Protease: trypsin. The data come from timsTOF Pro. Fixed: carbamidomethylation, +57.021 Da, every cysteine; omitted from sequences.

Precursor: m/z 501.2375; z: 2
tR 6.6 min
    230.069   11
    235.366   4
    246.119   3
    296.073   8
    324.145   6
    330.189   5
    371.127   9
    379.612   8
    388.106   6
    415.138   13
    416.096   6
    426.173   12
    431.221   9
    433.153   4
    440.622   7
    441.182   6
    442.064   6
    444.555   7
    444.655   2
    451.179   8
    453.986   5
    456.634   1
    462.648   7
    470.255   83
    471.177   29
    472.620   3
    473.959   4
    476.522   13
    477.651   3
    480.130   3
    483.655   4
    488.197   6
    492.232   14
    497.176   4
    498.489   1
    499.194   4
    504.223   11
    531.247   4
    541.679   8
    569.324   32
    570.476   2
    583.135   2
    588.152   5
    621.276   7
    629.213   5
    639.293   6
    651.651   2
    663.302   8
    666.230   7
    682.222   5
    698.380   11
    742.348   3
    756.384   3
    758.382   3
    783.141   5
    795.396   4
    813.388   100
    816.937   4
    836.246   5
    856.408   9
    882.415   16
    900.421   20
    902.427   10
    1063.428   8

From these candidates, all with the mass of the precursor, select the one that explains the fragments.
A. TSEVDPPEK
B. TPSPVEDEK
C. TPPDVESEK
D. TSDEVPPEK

D = TSDEVPPEK. Matched b and y fragment ions: 3 for A, 1 for B, 3 for C and 5 for D.

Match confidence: 99%
Matched peaks:
415.138 b(4)-H2O
433.153 b(4)
470.255 y(4)
492.232 parent-H2O 2+
569.324 y(5)
813.388 y(7)
882.415 y(8)-H2O
900.421 y(8)